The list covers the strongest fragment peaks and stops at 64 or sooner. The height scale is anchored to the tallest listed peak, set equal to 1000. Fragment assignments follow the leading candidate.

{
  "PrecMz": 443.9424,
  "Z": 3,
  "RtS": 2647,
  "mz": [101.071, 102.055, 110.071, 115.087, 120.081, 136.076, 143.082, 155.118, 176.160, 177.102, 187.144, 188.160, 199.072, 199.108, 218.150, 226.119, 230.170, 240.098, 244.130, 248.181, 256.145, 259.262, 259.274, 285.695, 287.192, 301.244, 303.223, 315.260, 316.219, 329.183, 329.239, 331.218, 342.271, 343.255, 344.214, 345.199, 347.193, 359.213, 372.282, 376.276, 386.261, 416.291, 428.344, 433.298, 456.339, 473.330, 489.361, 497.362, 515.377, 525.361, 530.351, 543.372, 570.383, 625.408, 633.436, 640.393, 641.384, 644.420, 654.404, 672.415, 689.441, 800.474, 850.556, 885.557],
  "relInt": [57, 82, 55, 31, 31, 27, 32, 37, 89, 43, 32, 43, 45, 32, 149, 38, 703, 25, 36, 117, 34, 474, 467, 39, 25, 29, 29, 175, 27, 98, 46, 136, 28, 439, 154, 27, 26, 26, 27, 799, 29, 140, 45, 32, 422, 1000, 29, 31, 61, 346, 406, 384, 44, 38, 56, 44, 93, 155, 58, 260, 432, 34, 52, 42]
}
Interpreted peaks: 376.276: y1 | 473.330: y2 | 530.351: y3 | 343.255: b1 | 456.339: b2 | 543.372: b3 | 672.415: b4 | 800.474: b5 | 641.384: y4-NH3 | 525.361: b3-H2O | 654.404: b4-H2O | 315.260: a1 | 428.344: a2 | 515.377: a3 | 644.420: a4 | 101.071: immonium Q | 102.055: immonium E | 230.170: cleaved tag
Potential peptides:
  [TMT6plex]-ILSEQGPK[TMT6plex] | near certain
PTMs: a TMT 6/10/11-plex tag on the N-terminus and a TMT 6/10/11-plex tag on K8 | Chemical formula: C54[13C]8H106N12[15N]2O17 | Precursor error: -1.2 ppm | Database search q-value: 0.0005 | From protein: Uncharacterized HTH-type transcriptional regulator YpoP (ypoP, P54182) | Protein positions: 44-51 | Neutral mass: 1328.805 Da | Order taken from the database: none

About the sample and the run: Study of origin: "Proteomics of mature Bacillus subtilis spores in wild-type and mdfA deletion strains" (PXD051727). The sample analysed here came from Bacillus subtilis PY79. The sample: strain: PY79; material: mature spores; extract: high pH reversed-phase peptide fraction; fraction: 5. Proteins were cut into peptides with trypsin. Measured on Orbitrap Fusion.